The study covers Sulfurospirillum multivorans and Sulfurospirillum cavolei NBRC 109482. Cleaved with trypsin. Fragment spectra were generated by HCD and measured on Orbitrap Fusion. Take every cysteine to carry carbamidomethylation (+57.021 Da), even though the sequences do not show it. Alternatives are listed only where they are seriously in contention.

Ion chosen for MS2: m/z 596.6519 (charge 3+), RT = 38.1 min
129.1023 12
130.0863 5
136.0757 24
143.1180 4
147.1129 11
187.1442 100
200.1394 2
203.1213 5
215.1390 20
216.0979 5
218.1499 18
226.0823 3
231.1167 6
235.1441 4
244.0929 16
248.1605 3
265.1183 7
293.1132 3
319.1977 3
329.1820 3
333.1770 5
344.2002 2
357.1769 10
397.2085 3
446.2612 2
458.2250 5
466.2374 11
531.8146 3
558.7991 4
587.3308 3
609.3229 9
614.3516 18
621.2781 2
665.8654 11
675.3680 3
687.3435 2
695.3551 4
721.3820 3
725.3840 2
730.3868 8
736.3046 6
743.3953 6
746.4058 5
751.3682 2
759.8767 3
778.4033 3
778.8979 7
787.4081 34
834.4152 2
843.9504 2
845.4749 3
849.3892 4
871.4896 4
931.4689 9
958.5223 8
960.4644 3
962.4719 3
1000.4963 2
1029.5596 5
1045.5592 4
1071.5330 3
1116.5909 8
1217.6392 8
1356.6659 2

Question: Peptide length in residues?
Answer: Residue count: 17.

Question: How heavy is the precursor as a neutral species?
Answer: Take the m/z, subtract 1.00728, multiply what remains by 3, and you get 1786.934 Da.

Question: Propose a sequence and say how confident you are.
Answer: TLNELTSASKEPALDAK
Certainty: 0.99
Not ruled out: n/a

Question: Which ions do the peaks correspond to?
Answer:
ion	m/z
y1+	147.1129
y2+	218.1499
y3+	333.1770
y4+	446.2612
y6+	614.3516
y7+	743.3953
y8+	871.4896
y9+	958.5223
y10+	1029.5596
y11+	1116.5909
y11++	558.7991
y12+	1217.6392
y12++	609.3229
y13++	665.8654
y14++	730.3868
y15++	787.4081
y16++	843.9504
b2+	215.1390
b3+	329.1820
b4+	458.2250
b10+	1045.5592
y1-H2O+	129.1023
y1-NH3+	130.0863
y2-H2O+	200.1394
y7-H2O+	725.3840
y14-H2O++	721.3820
y15-H2O++	778.4033
y15-NH3++	778.8979
a2+	187.1442
internal-NE-CO	216.0979
internal-NE-H2O	226.0823
internal-NE	244.0929
internal-LNE	357.1769
internal-PALD	397.2085